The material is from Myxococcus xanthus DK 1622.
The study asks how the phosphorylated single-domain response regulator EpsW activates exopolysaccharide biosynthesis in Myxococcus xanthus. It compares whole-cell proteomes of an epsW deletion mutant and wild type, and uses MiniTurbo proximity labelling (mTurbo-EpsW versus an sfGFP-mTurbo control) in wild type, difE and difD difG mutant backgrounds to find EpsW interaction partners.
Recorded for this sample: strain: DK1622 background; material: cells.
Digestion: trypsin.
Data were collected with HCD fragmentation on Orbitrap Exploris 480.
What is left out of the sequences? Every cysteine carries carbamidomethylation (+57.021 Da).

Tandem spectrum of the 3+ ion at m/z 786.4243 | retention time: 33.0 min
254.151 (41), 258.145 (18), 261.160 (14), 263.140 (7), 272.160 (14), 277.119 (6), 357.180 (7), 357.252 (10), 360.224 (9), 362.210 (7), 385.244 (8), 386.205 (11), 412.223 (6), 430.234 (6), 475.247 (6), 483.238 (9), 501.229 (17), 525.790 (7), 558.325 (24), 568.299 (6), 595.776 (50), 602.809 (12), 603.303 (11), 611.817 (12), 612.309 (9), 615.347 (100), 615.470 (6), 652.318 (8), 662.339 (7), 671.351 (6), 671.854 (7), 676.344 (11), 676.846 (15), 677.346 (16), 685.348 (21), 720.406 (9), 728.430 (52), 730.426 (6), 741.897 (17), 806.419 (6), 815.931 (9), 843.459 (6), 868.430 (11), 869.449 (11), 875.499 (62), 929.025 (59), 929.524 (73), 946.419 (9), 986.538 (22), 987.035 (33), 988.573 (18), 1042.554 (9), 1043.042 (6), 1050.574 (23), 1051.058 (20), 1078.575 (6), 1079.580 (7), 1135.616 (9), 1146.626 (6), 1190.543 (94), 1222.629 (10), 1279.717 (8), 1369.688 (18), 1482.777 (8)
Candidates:
1. SGLQDPNRPIGSFIFLGPTGVGK [secure, 99%]
Modified residues: none
Calculated mass: 2356.2539 Da
Error: -1.2 ppm
Matched intensity: 66%
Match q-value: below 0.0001
Observed mass: 2356.251 Da
Order not fixed by the main ion series: G2-L3, P6-R8, P18-T19, G20-K23
Peak assignments: 360.224 y4, 558.325 y6, 615.347 y7, 728.430 y8, 875.499 y9, 988.573 y10, 1279.717 y13, 929.025 y18++, 986.538 y19++, 1050.574 y20++, 1135.616 y22++, 258.145 b3, 386.205 b4, 501.229 b5, 868.430 b8, 483.238 b9++, 1078.575 b10, 568.299 b11++, 1222.629 b12, 611.817 b12++, 1369.688 b13, 685.348 b13++, 1482.777 b14, 741.897 b14++, 602.809 b12-H2O++, 603.303 b12-NH3++, 676.344 b13-H2O++, 806.419 b15-H2O++, 261.160 int. FI, 357.180 int. LQD, 412.223 int. PTGVG, 676.846 b13-H2O++ M+1, 677.346 b13-H2O++ M+2, 929.524 y18++ M+1, 987.035 y19++ M+1, 1079.580 b10 M+1